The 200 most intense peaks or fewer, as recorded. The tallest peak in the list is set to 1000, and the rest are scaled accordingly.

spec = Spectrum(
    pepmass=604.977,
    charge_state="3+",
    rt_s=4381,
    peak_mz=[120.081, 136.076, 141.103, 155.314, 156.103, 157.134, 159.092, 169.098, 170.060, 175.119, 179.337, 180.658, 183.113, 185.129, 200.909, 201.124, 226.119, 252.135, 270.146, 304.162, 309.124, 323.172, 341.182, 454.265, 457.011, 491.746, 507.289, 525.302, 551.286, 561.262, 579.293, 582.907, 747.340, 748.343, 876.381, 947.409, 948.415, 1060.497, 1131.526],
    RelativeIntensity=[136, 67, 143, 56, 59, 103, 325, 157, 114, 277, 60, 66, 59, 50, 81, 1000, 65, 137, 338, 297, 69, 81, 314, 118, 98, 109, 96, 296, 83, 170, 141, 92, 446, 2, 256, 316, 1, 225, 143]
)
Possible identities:
1. DIPATALALAEWQEER: firm
Modified residues: none
Formula: C80H125N21O27
Theoretical neutral mass: 1811.9054 Da
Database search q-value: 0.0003
Order not shown by the fragments: D1-L7, Q13-E14
Fragment matches: 141.103 int PA-CO; 157.134 int AL-CO; 159.092 imm(W); 169.098 int PA; 175.119 y1; 185.129 int AL; 201.124 a2; 252.135 int PAT-H2O; 270.146 int PAT; 304.162 y2; 341.182 int PATA; 454.265 int PATAL; 525.302 int PATALA; 551.286 b6-H2O; 561.262 y4; 747.340 y5; 748.343 y5 13C; 876.381 y6; 947.409 y7; 948.415 y7 13C; 1060.497 y8; 1131.526 y9

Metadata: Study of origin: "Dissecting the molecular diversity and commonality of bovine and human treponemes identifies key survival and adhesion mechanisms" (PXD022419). Conditions of this sample: material: cell pellet. For digestion, trypsin was used. The peptides were measured on Q Exactive.